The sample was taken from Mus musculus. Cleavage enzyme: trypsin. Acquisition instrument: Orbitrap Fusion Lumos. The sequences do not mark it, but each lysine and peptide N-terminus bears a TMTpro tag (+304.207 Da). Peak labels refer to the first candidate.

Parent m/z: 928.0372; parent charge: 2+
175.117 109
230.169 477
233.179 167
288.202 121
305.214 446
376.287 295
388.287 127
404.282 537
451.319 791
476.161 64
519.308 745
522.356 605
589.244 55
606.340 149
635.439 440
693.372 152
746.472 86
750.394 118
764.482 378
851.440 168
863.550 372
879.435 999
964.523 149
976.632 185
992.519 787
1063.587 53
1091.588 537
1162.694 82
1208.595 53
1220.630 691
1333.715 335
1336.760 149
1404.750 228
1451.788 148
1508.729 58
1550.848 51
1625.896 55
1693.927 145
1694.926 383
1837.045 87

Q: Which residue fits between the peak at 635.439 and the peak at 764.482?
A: The gap equals 129.043 and corresponds to glutamate (E), which has a residue mass of 129.043.

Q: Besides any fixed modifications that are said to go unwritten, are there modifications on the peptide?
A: No, none to report.

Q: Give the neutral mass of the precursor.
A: The m/z less the proton mass (1.00728), all multiplied by 2, is 1854.060 Da.

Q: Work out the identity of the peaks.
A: y1 +K 451.319, y2 +A 522.356, y3 +L 635.439, y4 +E 764.482, y5 +V 863.550, y6 +I 976.632, y8 +GE 1162.694, y10 +SS 1336.760, y11 +D 1451.788, b1 +V 404.282, b2 +D 519.308, b3 +S 606.340, b4 +S 693.372, b5 +G 750.394, b6 +E 879.435, b7 +I 992.519, b8 +V 1091.588, b9 +E 1220.630, b10 +L 1333.715, b11 +A 1404.750, y4-18 746.472, a1 376.287, a6 851.440, a7 964.523, a8 1063.587, whole tag 305.214

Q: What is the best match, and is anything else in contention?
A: {"VDSSGEIVELAK": 0.99}